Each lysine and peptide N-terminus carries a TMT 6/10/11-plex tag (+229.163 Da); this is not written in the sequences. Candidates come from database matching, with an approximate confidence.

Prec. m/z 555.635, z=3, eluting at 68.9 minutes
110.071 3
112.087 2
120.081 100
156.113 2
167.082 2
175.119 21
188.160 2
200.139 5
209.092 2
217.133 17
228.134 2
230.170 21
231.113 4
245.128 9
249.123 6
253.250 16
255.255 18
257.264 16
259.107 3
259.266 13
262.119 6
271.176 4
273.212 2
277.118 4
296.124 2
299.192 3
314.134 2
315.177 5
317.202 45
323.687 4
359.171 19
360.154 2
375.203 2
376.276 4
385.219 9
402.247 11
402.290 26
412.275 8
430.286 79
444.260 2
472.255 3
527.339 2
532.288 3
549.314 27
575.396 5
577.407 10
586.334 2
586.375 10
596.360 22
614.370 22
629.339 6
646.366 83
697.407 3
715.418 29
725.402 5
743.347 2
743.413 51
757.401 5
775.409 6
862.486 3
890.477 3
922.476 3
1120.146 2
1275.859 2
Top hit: SLPSEFEPFNLR, probability 99%
Monoisotopic mass: 1663.8773 Da
Explained intensity: 86%
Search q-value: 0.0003
Fragment ions: 112.09 (immonium R-NH3); 120.08 (immonium F); 175.12 (y1+); 200.14 (NL-CO internal); 217.13 (PF-CO internal); 228.13 (NL internal); 230.17 (cleaved tag); 245.13 (PF internal); 249.12 (EF-CO internal); 259.11 (EF-H2O internal); 262.12 (FN internal); 271.18 (y2-NH3+); 277.12 (EF internal); 296.12 (PSE-H2O internal); 314.13 (PSE internal); 315.18 (y5-NH3++); 317.20 (b1+); 323.69 (y5++); 359.17 (PFN internal); 375.20 (FNL internal); 385.22 (y3-NH3+); 402.25 (y3+); 402.29 (a2+); 412.28 (b2-H2O+); 430.29 (b2+); 472.26 (PFNL internal); 527.34 (b3+); 532.29 (y4-NH3+); 549.31 (y4+); 586.38 (a4+); 596.36 (b4-H2O+); 614.37 (b4+); 629.34 (y5-NH3+); 646.37 (y5+); 715.42 (a5+); 725.40 (b5-H2O+); 743.41 (b5+); 757.40 (y6-H2O+); 775.41 (y6+); 862.49 (a6+); 890.48 (b6+); 922.48 (y7+)

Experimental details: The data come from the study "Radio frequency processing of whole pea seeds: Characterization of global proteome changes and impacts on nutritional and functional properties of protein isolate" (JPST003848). The specimen is from Lathyrus oleraceus subsp. oleraceus. Proteolytic enzyme: trypsin. MS/MS acquired on Q Exactive.